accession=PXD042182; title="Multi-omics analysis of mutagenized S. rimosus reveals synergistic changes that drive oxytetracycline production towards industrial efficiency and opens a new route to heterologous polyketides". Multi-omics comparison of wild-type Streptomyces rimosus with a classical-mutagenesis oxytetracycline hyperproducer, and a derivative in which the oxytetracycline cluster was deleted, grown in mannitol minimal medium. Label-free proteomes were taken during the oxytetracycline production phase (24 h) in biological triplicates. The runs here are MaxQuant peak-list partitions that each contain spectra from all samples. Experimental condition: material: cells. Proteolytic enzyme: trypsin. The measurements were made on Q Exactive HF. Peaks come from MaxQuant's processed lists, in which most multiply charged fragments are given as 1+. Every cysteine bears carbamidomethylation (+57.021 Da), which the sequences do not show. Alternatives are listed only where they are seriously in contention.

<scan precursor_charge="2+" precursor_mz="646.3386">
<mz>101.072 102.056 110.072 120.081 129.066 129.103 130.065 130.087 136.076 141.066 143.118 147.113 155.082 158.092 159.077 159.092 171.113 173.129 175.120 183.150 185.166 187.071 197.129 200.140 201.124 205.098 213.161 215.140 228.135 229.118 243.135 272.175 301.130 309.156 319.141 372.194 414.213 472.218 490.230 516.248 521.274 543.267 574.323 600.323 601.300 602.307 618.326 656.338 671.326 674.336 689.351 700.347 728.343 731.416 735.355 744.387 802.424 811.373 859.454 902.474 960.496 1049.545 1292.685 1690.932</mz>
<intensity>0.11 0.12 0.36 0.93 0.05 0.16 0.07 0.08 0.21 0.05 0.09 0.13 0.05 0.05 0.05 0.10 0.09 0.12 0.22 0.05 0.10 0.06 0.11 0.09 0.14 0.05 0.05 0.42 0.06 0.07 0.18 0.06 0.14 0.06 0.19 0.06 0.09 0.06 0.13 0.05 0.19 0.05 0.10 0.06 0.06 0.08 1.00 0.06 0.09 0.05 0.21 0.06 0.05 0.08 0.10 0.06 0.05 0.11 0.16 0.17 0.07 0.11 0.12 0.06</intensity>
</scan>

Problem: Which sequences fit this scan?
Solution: ELFGNLPPNYK (confidence 0.99)

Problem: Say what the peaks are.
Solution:
- 102.056: a1
- 120.081: imm F
- 129.103: y1-H2O
- 130.087: y1-NH3
- 136.076: imm Y
- 147.113: y1
- 200.140: internal NL-CO
- 205.098: internal FG
- 215.140: a2
- 228.135: internal NL
- 243.135: b2
- 309.156: internal PPN
- 319.141: internal FGN
- 372.194: b3-H2O
- 472.218: internal PPNY
- 521.274: y4
- 601.300: y5-NH3
- 618.326: y5
- 656.338: b6-H2O
- 731.416: y6
- 902.474: y8
- 1049.545: y9

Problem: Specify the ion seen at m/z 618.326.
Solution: The m/z 618.326 peak is y5, meaning the last 5 residues (PPNYK), charge 1+.

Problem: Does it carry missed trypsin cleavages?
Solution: Missed sites: 0.

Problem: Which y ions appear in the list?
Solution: y1, y4, y5, y6, y8 and y9.

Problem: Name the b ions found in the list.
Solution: b2.